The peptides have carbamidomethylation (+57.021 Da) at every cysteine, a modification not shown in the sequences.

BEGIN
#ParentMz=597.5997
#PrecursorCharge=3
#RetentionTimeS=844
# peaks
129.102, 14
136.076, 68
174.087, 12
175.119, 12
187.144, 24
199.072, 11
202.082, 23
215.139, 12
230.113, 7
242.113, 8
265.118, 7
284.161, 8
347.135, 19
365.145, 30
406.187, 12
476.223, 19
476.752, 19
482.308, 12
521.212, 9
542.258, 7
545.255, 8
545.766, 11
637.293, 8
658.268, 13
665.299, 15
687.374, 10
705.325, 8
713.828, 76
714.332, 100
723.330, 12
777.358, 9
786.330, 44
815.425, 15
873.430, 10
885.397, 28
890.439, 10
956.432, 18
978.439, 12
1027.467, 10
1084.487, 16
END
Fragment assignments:
- immonium Y, 136.076
- a2, 174.087
- y1, 175.119
- b2, 202.082
- int. TGA, 230.113
- int. PGS, 242.113
- b3-18, 347.135
- b3, 365.145
- y3, 406.187
- y15^3+, 476.223
- y4, 521.212
- y5, 658.268
- y14^2+, 665.299
- y15^2+, 713.828
- y15^2+ isotope, 714.332
- y7, 786.330
- y8, 885.397
- y9, 956.432
- y10, 1027.467
- y11, 1084.487
Suggested sequence: NSYPGSTGAAVGAHDACR
Reliability: confident
Modifications: only the fixed ones | Formula: C72H111N25O27S | Calculated mass: 1789.7802 Da | Matched intensity: 70% | Source protein: Afadin (AFDN, P55196) | Location: 1748-1765 | Taxon: Homo sapiens | Order taken from the database: N1-S2, G5-T7, G12-A13, A16-C17

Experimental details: Material from Homo sapiens was analysed. Experimental condition: run type: fraction series; strain: Hep3B; material: cells; health: hepatocellular carcinoma; method: Q Exactive, data-dependent LC-MS/MS; fraction: fraction 20. The experiment used HCD for fragmentation.